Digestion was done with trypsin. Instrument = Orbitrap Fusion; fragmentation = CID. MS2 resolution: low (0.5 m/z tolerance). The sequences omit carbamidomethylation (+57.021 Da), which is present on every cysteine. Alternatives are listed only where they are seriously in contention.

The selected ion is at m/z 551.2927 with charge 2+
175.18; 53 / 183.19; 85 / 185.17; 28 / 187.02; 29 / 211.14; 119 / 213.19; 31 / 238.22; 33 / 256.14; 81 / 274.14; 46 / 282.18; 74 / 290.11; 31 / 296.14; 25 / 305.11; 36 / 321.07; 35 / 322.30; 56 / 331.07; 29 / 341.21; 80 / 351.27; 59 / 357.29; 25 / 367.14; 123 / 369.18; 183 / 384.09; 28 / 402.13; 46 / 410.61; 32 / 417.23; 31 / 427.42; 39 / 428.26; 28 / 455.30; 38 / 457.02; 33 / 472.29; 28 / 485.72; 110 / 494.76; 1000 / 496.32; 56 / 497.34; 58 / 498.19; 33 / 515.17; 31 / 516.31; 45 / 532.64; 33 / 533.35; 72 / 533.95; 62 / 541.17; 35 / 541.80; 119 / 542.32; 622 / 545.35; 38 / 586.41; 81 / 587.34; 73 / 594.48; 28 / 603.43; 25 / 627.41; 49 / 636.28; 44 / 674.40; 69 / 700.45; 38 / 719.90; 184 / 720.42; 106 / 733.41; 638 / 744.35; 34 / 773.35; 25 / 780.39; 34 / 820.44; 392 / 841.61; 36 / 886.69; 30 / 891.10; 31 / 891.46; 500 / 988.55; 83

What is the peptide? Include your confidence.
LPASPQWFR (firm, 99%)

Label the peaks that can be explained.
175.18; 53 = y1 / 183.19; 85 = a2 / 185.17; 28 = ? / 187.02; 29 = ? / 211.14; 119 = b2 / 213.19; 31 = ? / 238.22; 33 = ? / 256.14; 81 = ? / 274.14; 46 = ? / 282.18; 74 = b3 / 290.11; 31 = ? / 296.14; 25 = ? / 305.11; 36 = ? / 321.07; 35 = ? / 322.30; 56 = y2 / 331.07; 29 = ? / 341.21; 80 = a4 / 351.27; 59 = b4-H2O / 357.29; 25 = ? / 367.14; 123 = y5^2 / 369.18; 183 = b4 / 384.09; 28 = ? / 402.13; 46 = ? / 410.61; 32 = ? / 417.23; 31 = ? / 427.42; 39 = ? / 428.26; 28 = ? / 455.30; 38 = ? / 457.02; 33 = ? / 472.29; 28 = ? / 485.72; 110 = y8-H2O^2 / 494.76; 1000 = y8^2 / 496.32; 56 = ? / 497.34; 58 = ? / 498.19; 33 = ? / 515.17; 31 = ? / 516.31; 45 = ? / 532.64; 33 = ? / 533.35; 72 = ? / 533.95; 62 = ? / 541.17; 35 = ? / 541.80; 119 = ? / 542.32; 622 = parent-H2O^2 / 545.35; 38 = ? / 586.41; 81 = ? / 587.34; 73 = ? / 594.48; 28 = b6 / 603.43; 25 = ? / 627.41; 49 = ? / 636.28; 44 = y4 / 674.40; 69 = ? / 700.45; 38 = ? / 719.90; 184 = ? / 720.42; 106 = ? / 733.41; 638 = y5 / 744.35; 34 = ? / 773.35; 25 = ? / 780.39; 34 = b7 / 820.44; 392 = y6 / 841.61; 36 = ? / 886.69; 30 = ? / 891.10; 31 = ? / 891.46; 500 = y7 / 988.55; 83 = y8

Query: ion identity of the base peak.
Ion: y8^2. m/z: 494.76. Corresponds to the last 8 residues (PASPQWFR), charge 2+.